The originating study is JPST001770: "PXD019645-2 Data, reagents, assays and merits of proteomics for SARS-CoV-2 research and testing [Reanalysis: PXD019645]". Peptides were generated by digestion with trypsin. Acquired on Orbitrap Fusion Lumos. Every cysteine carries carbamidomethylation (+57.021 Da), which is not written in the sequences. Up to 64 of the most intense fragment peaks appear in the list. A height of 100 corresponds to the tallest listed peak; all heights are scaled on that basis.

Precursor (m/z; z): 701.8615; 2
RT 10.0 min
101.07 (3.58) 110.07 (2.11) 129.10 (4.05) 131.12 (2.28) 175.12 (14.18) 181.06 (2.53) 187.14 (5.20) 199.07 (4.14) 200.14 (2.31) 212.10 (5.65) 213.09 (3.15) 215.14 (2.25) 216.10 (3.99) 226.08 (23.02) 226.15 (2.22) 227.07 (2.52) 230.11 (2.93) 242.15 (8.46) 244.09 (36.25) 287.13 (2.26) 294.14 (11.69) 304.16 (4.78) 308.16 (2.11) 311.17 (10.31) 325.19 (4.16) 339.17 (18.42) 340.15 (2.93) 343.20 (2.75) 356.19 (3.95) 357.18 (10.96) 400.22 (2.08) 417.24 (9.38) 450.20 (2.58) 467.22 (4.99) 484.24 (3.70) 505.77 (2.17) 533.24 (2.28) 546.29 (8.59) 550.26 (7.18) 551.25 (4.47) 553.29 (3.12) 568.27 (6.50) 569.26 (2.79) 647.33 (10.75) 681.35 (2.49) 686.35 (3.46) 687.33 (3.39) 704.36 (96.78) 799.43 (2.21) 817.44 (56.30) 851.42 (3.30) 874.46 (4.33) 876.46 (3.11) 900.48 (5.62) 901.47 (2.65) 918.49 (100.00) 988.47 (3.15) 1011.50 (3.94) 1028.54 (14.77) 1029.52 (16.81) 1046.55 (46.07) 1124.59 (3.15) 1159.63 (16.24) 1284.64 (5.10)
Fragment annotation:
  175.12 y1 +R
  304.16 y2 +E
  417.24 y3 +I
  546.29 y4 +E
  647.33 y5 +T
  704.36 y6 +G
  817.44 y7 +L
  918.49 y8 +T
  1046.55 y9 +Q
  1159.63 y10 +L
  244.09 b2 +EN
  357.18 b3 +L
  287.13 y2-NH3
  400.22 y3-NH3
  686.35 y6-H2O
  687.33 y6-NH3
  799.43 y7-H2O
  900.48 y8-H2O
  901.47 y8-NH3
  1028.54 y9-H2O
  1029.52 y9-NH3
  226.08 b2-H2O
  227.07 b2-NH3
  339.17 b3-H2O
  340.15 b3-NH3
  568.27 b5-H2O
  569.26 b5-NH3
  681.35 b6-H2O
  216.10 a2
  187.14 int. TL-CO
  212.10 int. QT-H2O
  215.14 int. TL
  230.11 int. QT
  242.15 int. LQ
  325.19 int. LQT-H2O
  343.20 int. LQT
  356.19 int. NLQ
  101.07 imm(Q)
First choice: ENLQTLGTEIER (99%)
Molecular formula: C58H99N17O23; Observed mass: 1401.708 Da